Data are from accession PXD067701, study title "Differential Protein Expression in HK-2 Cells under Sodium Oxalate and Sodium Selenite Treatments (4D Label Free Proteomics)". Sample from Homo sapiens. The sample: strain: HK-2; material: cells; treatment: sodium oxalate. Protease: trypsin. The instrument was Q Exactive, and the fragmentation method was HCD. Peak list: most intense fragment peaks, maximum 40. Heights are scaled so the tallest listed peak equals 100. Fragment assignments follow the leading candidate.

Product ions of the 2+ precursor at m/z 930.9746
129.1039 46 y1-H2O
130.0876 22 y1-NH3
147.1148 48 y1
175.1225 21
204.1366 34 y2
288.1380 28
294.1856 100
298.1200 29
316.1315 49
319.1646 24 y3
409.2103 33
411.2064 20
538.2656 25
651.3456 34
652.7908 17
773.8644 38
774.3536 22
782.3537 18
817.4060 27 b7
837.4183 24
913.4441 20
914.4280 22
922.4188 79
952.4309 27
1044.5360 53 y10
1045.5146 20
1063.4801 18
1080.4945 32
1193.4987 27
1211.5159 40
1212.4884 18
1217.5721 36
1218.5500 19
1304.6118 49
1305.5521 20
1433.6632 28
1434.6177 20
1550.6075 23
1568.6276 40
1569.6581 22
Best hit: LYGAQFHPEVGLTEN(deam)GK
ID confidence: 0.70